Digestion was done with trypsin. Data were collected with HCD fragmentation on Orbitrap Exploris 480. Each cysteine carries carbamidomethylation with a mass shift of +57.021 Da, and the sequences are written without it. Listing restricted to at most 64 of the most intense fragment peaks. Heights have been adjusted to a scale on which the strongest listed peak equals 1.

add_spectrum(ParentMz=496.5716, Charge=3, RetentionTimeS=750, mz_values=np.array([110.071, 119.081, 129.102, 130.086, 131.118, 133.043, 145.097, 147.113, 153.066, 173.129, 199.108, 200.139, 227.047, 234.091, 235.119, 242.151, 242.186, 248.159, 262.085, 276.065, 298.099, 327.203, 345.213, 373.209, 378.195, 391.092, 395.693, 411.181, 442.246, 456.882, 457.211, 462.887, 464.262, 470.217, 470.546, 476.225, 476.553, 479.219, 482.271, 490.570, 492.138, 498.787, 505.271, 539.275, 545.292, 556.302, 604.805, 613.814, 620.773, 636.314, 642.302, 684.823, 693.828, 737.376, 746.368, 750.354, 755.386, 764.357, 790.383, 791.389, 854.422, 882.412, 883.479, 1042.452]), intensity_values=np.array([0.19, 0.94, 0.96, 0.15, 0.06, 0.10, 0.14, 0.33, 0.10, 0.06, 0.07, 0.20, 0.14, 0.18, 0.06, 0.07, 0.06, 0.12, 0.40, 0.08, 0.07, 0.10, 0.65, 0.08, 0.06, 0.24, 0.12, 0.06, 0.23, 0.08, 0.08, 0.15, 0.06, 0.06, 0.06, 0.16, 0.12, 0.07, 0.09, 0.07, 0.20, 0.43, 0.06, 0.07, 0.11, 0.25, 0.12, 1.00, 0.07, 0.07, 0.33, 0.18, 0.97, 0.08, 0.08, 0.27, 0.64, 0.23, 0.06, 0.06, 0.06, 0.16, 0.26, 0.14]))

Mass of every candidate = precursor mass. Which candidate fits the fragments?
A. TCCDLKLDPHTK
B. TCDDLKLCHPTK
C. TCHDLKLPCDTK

Selected: B, TCDDLKLCHPTK.

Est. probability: 0.99
Ion assignments: Imm-H 110.071, y1-H2O 129.102, y1-NH3 130.086, Imm-C(cam) 133.043, y1 147.113, PT internal 199.108, a2 234.091, HP internal 235.119, LK internal 242.186, y2 248.159, b2 262.085, CD internal 276.065, CH internal 298.099, y3-H2O 327.203, y3 345.213, y6 2+ 378.195, CDD internal 391.092, LCH internal 411.181, y7 2+ 442.246, y11 3+ 462.887, y4-H2O 464.262, y4 482.271, precursor-H2O 3+ 490.570, b4 492.138, y8 2+ 498.787, KLCH internal 539.275, y9 2+ 556.302, y10-H2O 2+ 604.805, y10 2+ 613.814, b10 2+ 620.773, y5 642.302, y11-H2O 2+ 684.823, y11 2+ 693.828, y6-H2O 737.376, y6 755.386, y7 883.479